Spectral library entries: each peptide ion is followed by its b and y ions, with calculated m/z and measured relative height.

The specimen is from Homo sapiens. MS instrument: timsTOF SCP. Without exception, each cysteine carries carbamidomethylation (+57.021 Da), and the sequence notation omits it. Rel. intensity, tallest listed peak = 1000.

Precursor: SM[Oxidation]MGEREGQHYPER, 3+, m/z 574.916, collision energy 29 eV
mz:351.1719; RelativeIntensity:487; annotation:y5++
mz:401.2143; RelativeIntensity:471; annotation:y3+
mz:511.7051; RelativeIntensity:364; annotation:b9++
mz:564.2776; RelativeIntensity:449; annotation:y4+
mz:580.2346; RelativeIntensity:1000; annotation:b10++
mz:586.2838; RelativeIntensity:326; annotation:y9++
mz:679.3158; RelativeIntensity:759; annotation:y11++
mz:701.3365; RelativeIntensity:396; annotation:y5+
mz:744.8361; RelativeIntensity:476; annotation:y12++
mz:818.3538; RelativeIntensity:428; annotation:y13++
mz:1022.4030; RelativeIntensity:102; annotation:b9+

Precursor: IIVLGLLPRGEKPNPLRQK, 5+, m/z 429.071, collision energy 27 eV
mz:426.7561; RelativeIntensity:1000; annotation:y7++
mz:431.2725; RelativeIntensity:653; annotation:y3+
mz:544.3566; RelativeIntensity:662; annotation:y4+
mz:641.4093; RelativeIntensity:953; annotation:y5+
mz:693.9452; RelativeIntensity:646; annotation:b13++
mz:710.4126; RelativeIntensity:567; annotation:y12++
mz:755.4523; RelativeIntensity:771; annotation:y6+
mz:823.4966; RelativeIntensity:795; annotation:y14++
mz:852.5050; RelativeIntensity:725; annotation:y7+

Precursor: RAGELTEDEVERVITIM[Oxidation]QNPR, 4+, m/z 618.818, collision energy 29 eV
mz:386.2146; RelativeIntensity:626; annotation:y3+
mz:414.2096; RelativeIntensity:1000; annotation:b4+
mz:438.2238; RelativeIntensity:511; annotation:y7++
mz:514.2732; RelativeIntensity:550; annotation:y4+
mz:527.2936; RelativeIntensity:359; annotation:b5+
mz:628.3413; RelativeIntensity:756; annotation:b6+
mz:661.3086; RelativeIntensity:947; annotation:y5+
mz:686.8719; RelativeIntensity:878; annotation:y11++
mz:742.8706; RelativeIntensity:527; annotation:b13++
mz:757.3839; RelativeIntensity:519; annotation:b7+
mz:774.3927; RelativeIntensity:489; annotation:y6+
mz:800.9274; RelativeIntensity:656; annotation:y13++
mz:849.9365; RelativeIntensity:924; annotation:b15++
mz:858.4409; RelativeIntensity:756; annotation:y14++
mz:872.4108; RelativeIntensity:710; annotation:b8+
mz:875.4404; RelativeIntensity:359; annotation:y7+
mz:922.9622; RelativeIntensity:1000; annotation:y15++

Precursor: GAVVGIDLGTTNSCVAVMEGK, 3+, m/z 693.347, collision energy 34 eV
mz:228.1343; RelativeIntensity:309; annotation:b3+
mz:327.2027; RelativeIntensity:518; annotation:b4+
mz:333.1768; RelativeIntensity:511; annotation:y3+
mz:367.1993; RelativeIntensity:1000; annotation:y7++
mz:384.2242; RelativeIntensity:676; annotation:b5+
mz:447.2146; RelativeIntensity:626; annotation:y8++
mz:464.2173; RelativeIntensity:669; annotation:y4+
mz:490.7306; RelativeIntensity:690; annotation:y9++
mz:497.3082; RelativeIntensity:353; annotation:b6+
mz:563.2858; RelativeIntensity:698; annotation:y5+
mz:612.3351; RelativeIntensity:396; annotation:b7+
mz:634.3229; RelativeIntensity:417; annotation:y6+
mz:725.4192; RelativeIntensity:719; annotation:b8+
mz:733.3913; RelativeIntensity:432; annotation:y7+
mz:791.3660; RelativeIntensity:676; annotation:y15++
mz:893.4219; RelativeIntensity:353; annotation:y8+

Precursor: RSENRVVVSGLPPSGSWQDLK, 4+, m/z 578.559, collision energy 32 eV
mz:322.1672; RelativeIntensity:904; annotation:b5++
mz:509.2536; RelativeIntensity:1000; annotation:y9++
mz:542.7965; RelativeIntensity:438; annotation:b10++
mz:599.3386; RelativeIntensity:502; annotation:b11++
mz:768.4181; RelativeIntensity:214; annotation:b15++
mz:776.3937; RelativeIntensity:481; annotation:y6+
mz:920.4472; RelativeIntensity:380; annotation:y8+
mz:1017.5000; RelativeIntensity:332; annotation:y9+

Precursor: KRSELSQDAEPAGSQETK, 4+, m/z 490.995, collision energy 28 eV
mz:285.2033; RelativeIntensity:291; annotation:b2+
mz:377.2031; RelativeIntensity:438; annotation:y3+
mz:409.2061; RelativeIntensity:961; annotation:y8++
mz:415.2299; RelativeIntensity:554; annotation:b7++
mz:472.7434; RelativeIntensity:915; annotation:b8++
mz:473.7274; RelativeIntensity:380; annotation:y9++
mz:501.2780; RelativeIntensity:221; annotation:b4+
mz:505.2617; RelativeIntensity:310; annotation:y4+
mz:508.2620; RelativeIntensity:419; annotation:b9++
mz:572.7833; RelativeIntensity:376; annotation:b10++
mz:592.2937; RelativeIntensity:314; annotation:y5+
mz:614.3621; RelativeIntensity:357; annotation:b5+
mz:621.3097; RelativeIntensity:516; annotation:b11++
mz:649.3151; RelativeIntensity:601; annotation:y6+
mz:720.3522; RelativeIntensity:159; annotation:y7+
mz:817.4050; RelativeIntensity:1000; annotation:y8+
mz:829.4526; RelativeIntensity:186; annotation:b7+
mz:944.4796; RelativeIntensity:295; annotation:b8+
mz:1015.5167; RelativeIntensity:333; annotation:b9+

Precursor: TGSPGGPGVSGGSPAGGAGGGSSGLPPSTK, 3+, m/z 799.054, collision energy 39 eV
mz:246.1084; RelativeIntensity:707; annotation:b3+
mz:400.1827; RelativeIntensity:922; annotation:b5+
mz:432.2453; RelativeIntensity:689; annotation:y4+
mz:437.2375; RelativeIntensity:922; annotation:y9++
mz:457.2041; RelativeIntensity:621; annotation:b6+
mz:529.2980; RelativeIntensity:939; annotation:y5+
mz:642.3821; RelativeIntensity:664; annotation:y6+
mz:699.3546; RelativeIntensity:655; annotation:y17++
mz:699.4036; RelativeIntensity:500; annotation:y7+
mz:710.3468; RelativeIntensity:612; annotation:b9+
mz:786.4356; RelativeIntensity:612; annotation:y8+
mz:797.3788; RelativeIntensity:86; annotation:b10+
mz:799.8921; RelativeIntensity:1000; annotation:y20++
mz:911.4218; RelativeIntensity:233; annotation:b12+
mz:921.4531; RelativeIntensity:879; annotation:y23++
mz:930.4891; RelativeIntensity:672; annotation:y10+
mz:987.5106; RelativeIntensity:586; annotation:y11+
mz:998.4537; RelativeIntensity:172; annotation:b13+
mz:998.4902; RelativeIntensity:388; annotation:y25++
mz:1044.5320; RelativeIntensity:569; annotation:y12+
mz:1075.5272; RelativeIntensity:267; annotation:y27++
mz:1229.6121; RelativeIntensity:267; annotation:y15+

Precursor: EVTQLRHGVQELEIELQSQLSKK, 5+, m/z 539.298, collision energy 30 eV
mz:275.2078; RelativeIntensity:137; annotation:y2+
mz:362.2398; RelativeIntensity:459; annotation:y3+
mz:432.7379; RelativeIntensity:500; annotation:b7++
mz:458.2245; RelativeIntensity:562; annotation:b4+
mz:461.2487; RelativeIntensity:760; annotation:b8++
mz:466.2822; RelativeIntensity:1000; annotation:y8++
mz:475.3239; RelativeIntensity:863; annotation:y4+
mz:510.7829; RelativeIntensity:274; annotation:b9++
mz:530.8035; RelativeIntensity:959; annotation:y9++
mz:574.8122; RelativeIntensity:747; annotation:b10++
mz:587.3455; RelativeIntensity:993; annotation:y10++
mz:603.3824; RelativeIntensity:630; annotation:y5+
mz:639.3335; RelativeIntensity:164; annotation:b11++
mz:651.8668; RelativeIntensity:712; annotation:y11++
mz:690.4145; RelativeIntensity:1000; annotation:y6+
mz:695.8755; RelativeIntensity:719; annotation:b12++
mz:818.4730; RelativeIntensity:425; annotation:y7+
mz:921.4901; RelativeIntensity:452; annotation:b8+
mz:931.5571; RelativeIntensity:760; annotation:y8+
mz:1020.5585; RelativeIntensity:397; annotation:b9+
mz:1060.5997; RelativeIntensity:253; annotation:y9+

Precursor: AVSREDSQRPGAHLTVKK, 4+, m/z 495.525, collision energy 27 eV
mz:275.2078; RelativeIntensity:235; annotation:y2+
mz:294.7076; RelativeIntensity:257; annotation:y5++
mz:363.2371; RelativeIntensity:244; annotation:y6++
mz:374.2762; RelativeIntensity:138; annotation:y3+
mz:414.2459; RelativeIntensity:217; annotation:b4+
mz:475.3239; RelativeIntensity:490; annotation:y4+
mz:475.7927; RelativeIntensity:192; annotation:y9++
mz:515.2573; RelativeIntensity:255; annotation:b9++
mz:543.2885; RelativeIntensity:278; annotation:b5+
mz:553.8433; RelativeIntensity:280; annotation:y10++
mz:588.4079; RelativeIntensity:436; annotation:y5+
mz:592.2944; RelativeIntensity:316; annotation:b11++
mz:617.8726; RelativeIntensity:138; annotation:y11++
mz:627.8129; RelativeIntensity:941; annotation:b12++
mz:658.3155; RelativeIntensity:476; annotation:b6+
mz:661.3886; RelativeIntensity:420; annotation:y12++
mz:696.3423; RelativeIntensity:1000; annotation:b13++
mz:718.9020; RelativeIntensity:327; annotation:y13++
mz:725.4669; RelativeIntensity:217; annotation:y6+
mz:745.3475; RelativeIntensity:194; annotation:b7+
mz:752.8844; RelativeIntensity:373; annotation:b14++
mz:803.4083; RelativeIntensity:375; annotation:b15++
mz:852.9424; RelativeIntensity:74; annotation:b16++
mz:861.4739; RelativeIntensity:160; annotation:y15++
mz:873.4061; RelativeIntensity:124; annotation:b8+
mz:950.5782; RelativeIntensity:102; annotation:y9+